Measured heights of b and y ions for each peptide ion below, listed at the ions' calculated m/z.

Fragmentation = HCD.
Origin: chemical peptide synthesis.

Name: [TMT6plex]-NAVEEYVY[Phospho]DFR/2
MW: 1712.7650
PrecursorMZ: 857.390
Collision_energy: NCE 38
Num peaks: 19
175.12 17 y1
322.19 100 y2
344.21 20 b1
415.25 22 b2
437.21 2 y3
514.32 16 b3
643.36 13 b4
680.24 2 y4
772.40 18 b5
779.31 2 y5
935.47 13 b6
942.38 5 y6
1034.54 5 b7
1071.42 2 y7
1200.46 3 y8
1277.57 2 b8
1299.53 2 y9
1370.57 2 y10
1392.59 6 b9

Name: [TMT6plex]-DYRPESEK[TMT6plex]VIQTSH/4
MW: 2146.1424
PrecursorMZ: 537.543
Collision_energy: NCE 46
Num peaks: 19
156.08 100 y1
243.11 13 y2
332.68 5 b3++
344.16 2 y3
345.20 40 b1
445.73 4 b5++
488.60 13 b8+++
508.26 5 b2
521.62 13 b9+++
553.77 6 b7++
559.32 10 b10+++
602.01 8 b11+++
635.69 1 b12+++
664.36 1 b3
732.40 3 b8++
761.41 2 b4
781.93 2 b9++
838.47 2 b10++
1106.53 2 b7

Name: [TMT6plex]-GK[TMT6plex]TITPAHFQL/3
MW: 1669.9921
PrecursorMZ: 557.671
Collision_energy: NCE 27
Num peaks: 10
260.16 20 y2
407.23 15 y3
429.79 4 b4++
480.32 13 b5++
544.29 5 y4
564.36 82 b7++
632.89 100 b8++
706.43 38 b9++
712.38 2 y6
1127.72 2 b7

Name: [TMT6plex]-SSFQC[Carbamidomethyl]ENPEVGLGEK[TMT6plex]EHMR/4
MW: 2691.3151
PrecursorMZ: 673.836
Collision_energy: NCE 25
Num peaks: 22
175.12 3 y1
317.20 1 b1
404.23 3 b2
462.26 2 y10+++
529.78 1 y6++
537.62 46 y12+++
551.30 18 b3
558.30 4 y7++
575.64 3 y13+++
614.84 3 y8++
643.35 29 y9++
671.99 3 y15+++
679.36 36 b4
692.88 25 y10++
757.40 11 y11++
805.93 100 y12++
839.39 9 b5
862.95 28 y13++
927.47 10 y14++
968.43 13 b6
1007.49 5 y15++
1082.48 20 b7

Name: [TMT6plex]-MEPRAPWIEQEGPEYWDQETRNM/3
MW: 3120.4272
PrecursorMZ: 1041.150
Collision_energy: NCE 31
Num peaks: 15
372.21 17 b4++
490.25 83 b2
521.25 50 y4
605.83 17 b8++
670.36 67 b9++
734.38 33 b10++
778.35 100 y6
798.91 83 b11++
827.42 50 b12++
893.38 17 y7
940.46 50 b14++
1022.00 33 b15++
1079.46 17 y8
1172.55 50 b17++
1316.60 33 y21++

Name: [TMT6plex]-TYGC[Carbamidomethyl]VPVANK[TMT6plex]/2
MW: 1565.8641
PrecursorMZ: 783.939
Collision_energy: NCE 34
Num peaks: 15
331.22 27 b1
376.28 23 y1
490.32 18 y2
494.28 17 b2
551.30 7 b3
561.36 22 y3
711.33 38 b4
757.48 100 y5
810.40 60 b5
856.55 11 y6
1006.52 14 b7
1073.60 14 y8
1077.56 8 b8
1191.60 8 b9
1236.66 15 y9

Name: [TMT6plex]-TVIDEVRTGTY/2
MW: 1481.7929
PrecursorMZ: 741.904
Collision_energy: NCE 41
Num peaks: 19
182.08 15 y1
283.13 10 y2
331.22 56 b1
340.15 2 y3
430.29 44 b2
441.20 2 y4
521.81 7 b7++
543.37 25 b3
597.30 9 y5
600.84 2 b9++
651.37 5 b10++
658.40 100 b4
696.37 50 y6
787.44 74 b5
825.41 59 y7
886.51 16 b6
940.44 14 y8
1053.52 14 y9
1152.59 14 y10

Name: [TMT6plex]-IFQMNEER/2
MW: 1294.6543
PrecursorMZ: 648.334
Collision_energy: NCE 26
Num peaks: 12
175.12 53 y1
304.16 100 y2
343.25 46 b1
490.32 16 b2
618.38 19 b3
678.29 8 y5
749.42 20 b4
806.35 9 y6
863.46 19 b5
953.41 65 y7
992.51 88 b6
1121.55 39 b7

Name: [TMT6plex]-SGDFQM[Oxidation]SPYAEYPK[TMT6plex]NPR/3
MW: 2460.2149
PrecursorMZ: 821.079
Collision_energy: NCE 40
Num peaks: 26
175.12 10 y1
272.17 18 y2
317.20 9 b1
374.22 6 b2
386.21 5 y3
420.77 11 y5++
489.25 100 b3
502.30 15 y6++
566.82 1 y7++
602.34 4 y8++
636.32 33 b4
683.87 3 y9++
732.40 21 y10++
743.47 2 y4
764.38 37 b5
775.91 3 y11++
840.53 23 y5
849.43 2 y12++
911.41 2 b6
998.45 3 b7
1003.59 11 y6
1132.63 6 y7
1203.67 8 y8
1366.73 4 y9
1463.78 8 y10
1550.82 3 y11

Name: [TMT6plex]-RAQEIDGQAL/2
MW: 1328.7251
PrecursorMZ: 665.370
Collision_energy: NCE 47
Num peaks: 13
132.10 54 y1
203.14 17 y2
386.27 23 b1
414.25 15 b5++
457.31 22 b2
471.76 100 b6++
500.27 24 b7++
564.30 14 b8++
585.37 10 b3
714.41 37 b4
827.49 9 b5
942.52 45 b6
999.54 27 b7